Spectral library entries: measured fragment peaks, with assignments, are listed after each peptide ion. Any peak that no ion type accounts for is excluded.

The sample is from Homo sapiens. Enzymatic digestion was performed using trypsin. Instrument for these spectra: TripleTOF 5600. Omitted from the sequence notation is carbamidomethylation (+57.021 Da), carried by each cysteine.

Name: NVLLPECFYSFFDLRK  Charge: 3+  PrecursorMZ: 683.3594
(214.115,46) b2
(327.206,18) b3
(416.296,48) y3
(531.327,18) y4
(678.399,20) y5
(691.848,14) y10++
(804.898,100) y12++
(861.427,35) y13++
(912.516,43) y7
(917.974,14) y14++
(918.484,18) y14++ isotope
(1075.578,51) y8
(1382.669,16) y10
Assignment confidence: 0.99

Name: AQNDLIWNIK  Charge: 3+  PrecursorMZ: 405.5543
(86.096,28) imm L/I
(147.112,3) y1
(159.089,6) imm W
(183.077,4) b2-NH3
(200.102,11) b2
(260.193,5) y2
(280.665,4) y4++
(301.130,17) int WN
(337.207,5) y5++
(357.217,4) y3-NH3
(374.239,13) y3
(412.149,7) b4-NH3
(429.175,32) b4
(514.262,2) a5
(525.226,8) b5-NH3
(542.263,13) b5
(560.322,100) y4
(655.340,2) b6
(673.413,27) y5
Assignment confidence: 0.99

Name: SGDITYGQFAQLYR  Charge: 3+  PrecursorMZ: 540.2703
(84.043,21) imm Q-NH3
(120.078,37) imm F
(175.117,17) y1
(260.089,47) b3
(321.152,13) y2-NH3
(338.179,56) y2
(345.177,24) a4
(373.162,12) b4
(399.214,13) y6++
(451.270,44) y3
(456.211,22) b5-H2O
(474.217,20) b5
(579.316,53) y4
(650.357,100) y5
(694.304,14) b7
(797.423,57) y6
(805.342,12) b8-NH3
(822.375,27) b8
(965.468,17) y8-NH3
(1145.562,12) y9
Assignment confidence: 0.99

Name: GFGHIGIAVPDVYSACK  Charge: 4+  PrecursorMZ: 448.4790
(307.143,69) y2
(308.169,19) int GHI
(314.646,16) y5++
(378.179,63) y3
(399.180,26) b4
(461.216,16) y8-H2O++
(465.205,100) y4
(628.282,100) y5
(682.365,46) b7
(727.349,38) y6
(735.401,15) b8-H2O
(753.391,27) b8
(834.478,13) b9-H2O
(842.361,17) y7
(852.465,22) b9
(853.463,24) b9 isotope
(939.439,22) y8
(1064.534,14) b11
Assignment confidence: 0.99